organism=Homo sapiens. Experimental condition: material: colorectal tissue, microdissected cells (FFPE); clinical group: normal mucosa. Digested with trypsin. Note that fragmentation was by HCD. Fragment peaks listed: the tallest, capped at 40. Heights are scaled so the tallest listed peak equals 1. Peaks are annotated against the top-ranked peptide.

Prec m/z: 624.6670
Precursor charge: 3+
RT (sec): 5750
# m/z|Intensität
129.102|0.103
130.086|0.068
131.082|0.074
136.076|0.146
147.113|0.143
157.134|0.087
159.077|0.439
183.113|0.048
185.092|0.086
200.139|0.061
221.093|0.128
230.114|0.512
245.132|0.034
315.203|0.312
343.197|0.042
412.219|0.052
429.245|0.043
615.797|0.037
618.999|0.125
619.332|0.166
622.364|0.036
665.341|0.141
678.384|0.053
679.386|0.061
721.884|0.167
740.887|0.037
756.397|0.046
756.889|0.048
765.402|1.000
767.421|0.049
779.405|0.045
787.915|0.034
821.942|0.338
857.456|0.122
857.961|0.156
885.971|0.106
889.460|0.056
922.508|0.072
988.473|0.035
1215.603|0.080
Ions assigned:
ion	m/z
y1-H2O+	129.102
y1-NH3+	130.086
a2+	131.082
y1+	147.113
b2+	159.077
y2-H2O+	200.139
b3+	230.114
y3+	315.203
b4+	343.197
b5-H2O+	412.219
y4+	429.245
y12++	665.341
y13++	721.884
y14-H2O++	756.397
y14-NH3++	756.889
y14++	765.402
b15++	779.405
y15++	821.942
y16++	857.456
y16++ isotope	857.961
y17++	885.971
Matches:
1. TGAISLTREGSQELNPAK (confident, 99%)
Elemental formula: C78H134N24O29 | Backbone bonds with an ion: 9 of 17 | Species: Homo sapiens | Precursor neutral mass: 1870.979 Da | Order not shown by the fragments: T7-L14, P16-A17